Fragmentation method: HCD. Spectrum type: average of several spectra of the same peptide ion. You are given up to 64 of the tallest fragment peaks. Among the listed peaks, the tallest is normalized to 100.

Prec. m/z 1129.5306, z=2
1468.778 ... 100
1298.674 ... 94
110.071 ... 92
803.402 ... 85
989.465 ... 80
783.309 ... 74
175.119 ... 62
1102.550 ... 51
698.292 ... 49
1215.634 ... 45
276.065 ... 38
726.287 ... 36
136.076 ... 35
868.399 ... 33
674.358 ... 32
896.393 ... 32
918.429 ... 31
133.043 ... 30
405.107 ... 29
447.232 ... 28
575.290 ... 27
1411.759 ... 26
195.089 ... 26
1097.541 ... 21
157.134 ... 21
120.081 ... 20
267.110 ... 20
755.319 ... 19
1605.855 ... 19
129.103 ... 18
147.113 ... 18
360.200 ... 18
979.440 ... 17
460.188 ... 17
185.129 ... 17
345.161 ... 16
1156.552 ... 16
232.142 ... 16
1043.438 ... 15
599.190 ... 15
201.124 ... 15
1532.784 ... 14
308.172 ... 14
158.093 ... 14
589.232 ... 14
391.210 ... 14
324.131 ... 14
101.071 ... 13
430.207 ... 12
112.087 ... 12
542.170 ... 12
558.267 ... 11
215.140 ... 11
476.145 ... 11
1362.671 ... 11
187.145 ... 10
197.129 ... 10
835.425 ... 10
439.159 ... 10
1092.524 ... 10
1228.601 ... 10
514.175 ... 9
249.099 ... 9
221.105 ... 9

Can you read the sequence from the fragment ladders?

Given a precursor m/z of 1129.5306 and a charge of 2+, the neutral mass equals 2257.047 Da.

y ions: C-terminus first, starting mass water plus a proton (19.018):
y1 175.119: +156.101 = R
y2 232.142: +57.023 = G
y? 360.200: +128.058 = a gap that fits Q, or A + G (order open)
y? 447.232: +87.032 = S
y? 575.290: +128.058 = Q
y? 674.358: +99.068 = V
y? 803.402: +129.044 = E
y? 918.429: +115.027 = D
y? 989.465: +71.036 = A
y? 1102.550: +113.085 = L/I
y? 1215.634: +113.084 = L/I
y? 1362.671: +147.037 = M(+15.99)
y? 1532.784: +170.113 = a gap that fits A + V, or G + L/I (order open)
Final y -> MH+: 725.27 = an unresolved gap

b-ion series, N-terminus onward, starting at 1.007 (a proton):
b2 185.129: +184.122 = a gap that fits A + L/I (order open)
b? 345.161: +160.032 = a gap that fits C + G (order open)
b? 460.188: +115.027 = D
b? 589.232: +129.044 = E
b? 726.287: +137.055 = H
b? 783.309: +57.022 = G
b? 896.393: +113.084 = L/I
b? 1043.438: +147.045 = M(+15.99)

Combined: <gap 184.122><gap 160.032>DEHGLM[+15.9949]LLADEVQS<gap 128.058>GR. These steps give only the mass of each gap. L is written for L/I.

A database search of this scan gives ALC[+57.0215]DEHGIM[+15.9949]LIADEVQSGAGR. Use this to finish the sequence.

184.122: AL, 184.121 by calculation
160.032: C[+57.0215], 160.031 by calculation
128.058: GA, 128.059 by calculation
The peptide's calculated mass is 2257.047 Da.

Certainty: 0.99
Assigned peaks: 175.119 = y1; 232.142 = y2; 360.200 = y4; 447.232 = y5; 575.290 = y6; 674.358 = y7; 803.402 = y8; 918.429 = y9; 989.465 = y10; 1102.550 = y11; 1215.634 = y12; 1362.671 = y13; 1532.784 = y15; 835.425 = y16++; 185.129 = b2; 345.161 = b3; 460.188 = b4; 589.232 = b5; 726.287 = b6; 783.309 = b7; 896.393 = b8; 1043.438 = b9; 158.093 = y1-NH3; 430.207 = y5-NH3; 558.267 = y6-NH3; 1298.674 = y13-CH4SO; 1411.759 = y14-CH4SO; 1468.778 = y15-CH4SO; 1605.855 = y16-CH4SO; 979.440 = b9-CH4SO; 1092.524 = b10-CH4SO; 157.134 = a2; 698.292 = a6; 755.319 = a7; 868.399 = a8; 1097.541 = precursor-CH4SO++; 195.089 = HG internal; 249.099 = EH-H2O internal; 267.110 = EH internal; 276.065 = C[+57.0215]D internal; 308.172 = HGI internal; 324.131 = EHG internal; 405.107 = C[+57.0215]DE internal; 439.159 = DEHG internal; 542.170 = C[+57.0215]DEH internal; 101.071 = immonium Q; 110.071 = immonium H; 112.087 = immonium R-NH3; 133.043 = immonium C(cam)